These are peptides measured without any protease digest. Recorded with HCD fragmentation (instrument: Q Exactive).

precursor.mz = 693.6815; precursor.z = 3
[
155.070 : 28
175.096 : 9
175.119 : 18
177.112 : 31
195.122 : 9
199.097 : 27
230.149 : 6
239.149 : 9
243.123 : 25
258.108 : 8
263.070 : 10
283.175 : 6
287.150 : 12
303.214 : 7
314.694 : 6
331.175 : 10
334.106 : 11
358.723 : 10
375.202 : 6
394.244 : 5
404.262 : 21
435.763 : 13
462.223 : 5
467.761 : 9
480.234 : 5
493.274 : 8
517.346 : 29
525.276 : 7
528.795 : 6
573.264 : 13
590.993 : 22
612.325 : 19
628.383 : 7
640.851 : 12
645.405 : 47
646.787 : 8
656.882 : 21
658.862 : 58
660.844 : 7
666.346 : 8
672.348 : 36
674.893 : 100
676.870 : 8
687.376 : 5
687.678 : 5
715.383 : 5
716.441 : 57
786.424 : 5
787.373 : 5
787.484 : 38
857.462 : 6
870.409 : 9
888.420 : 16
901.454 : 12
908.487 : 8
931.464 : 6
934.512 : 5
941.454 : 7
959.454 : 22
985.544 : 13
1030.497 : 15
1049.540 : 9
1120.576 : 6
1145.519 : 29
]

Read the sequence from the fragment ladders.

The precursor appears at m/z 693.6815 with charge 3+; its neutral mass is 2078.023 Da.

Series: y; read from: C-terminus; start: water plus a proton (19.018):
y1 175.119: +156.101 = R
y2 303.214: +128.095 = K
y3 404.262: +101.048 = T
y4 517.346: +113.084 = L/I
y5 645.405: +128.059 = Q
y6 716.441: +71.036 = A
y7 787.484: +71.043 = A
y8 934.512: +147.028 = M(+15.99)
y9 1049.540: +115.028 = D
y10 1120.576: +71.036 = A
Last y ion to MH+: 958.45 = an unresolved gap

b series, N-terminal end first, starting from the mass of a proton (1.007):
b? 787.373: +786.366 = an unresolved gap
b? 888.420: +101.047 = T
b? 959.454: +71.034 = A
b? 1030.497: +71.043 = A
b? 1145.519: +115.022 = D

What the steps support is [gap 786.366]TAADM[Oxidation]AAQLTKR; they leave the rest open. Read L as L or I.

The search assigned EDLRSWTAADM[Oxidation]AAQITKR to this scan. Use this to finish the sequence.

- EDLRSW: calculated 786.366, observed 786.366
Its calculated mass is 2078.021 Da, and the precursor gives 2078.023.

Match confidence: 99%
Fragment assignments: 175.119 -> y1, 303.214 -> y2, 404.262 -> y3, 517.346 -> y4, 645.405 -> y5, 716.441 -> y6, 358.723 -> y6(2+), 787.484 -> y7, 394.244 -> y7(2+), 934.512 -> y8, 467.761 -> y8(2+), 1049.540 -> y9, 525.276 -> y9(2+), 1120.576 -> y10, 612.325 -> y16(3+), 787.373 -> b6, 888.420 -> b7, 959.454 -> b8, 480.234 -> b8(2+), 1030.497 -> b9, 1145.519 -> b10, 573.264 -> b10(2+), 646.787 -> b11(2+), 628.383 -> y5-NH3, 314.694 -> y5-NH3(2+), 435.763 -> y8-CH4SO(2+), 985.544 -> y9-CH4SO, 493.274 -> y9-CH4SO(2+), 870.409 -> b7-H2O, 941.454 -> b8-H2O, 931.464 -> a8, 672.348 -> precursor-CH4SO(3+), 687.678 -> precursor-H2O(3+), 230.149 -> int. TK, 258.108 -> int. AAD, 263.070 -> int. DM[Oxidation], 334.106 -> int. ADM[Oxidation]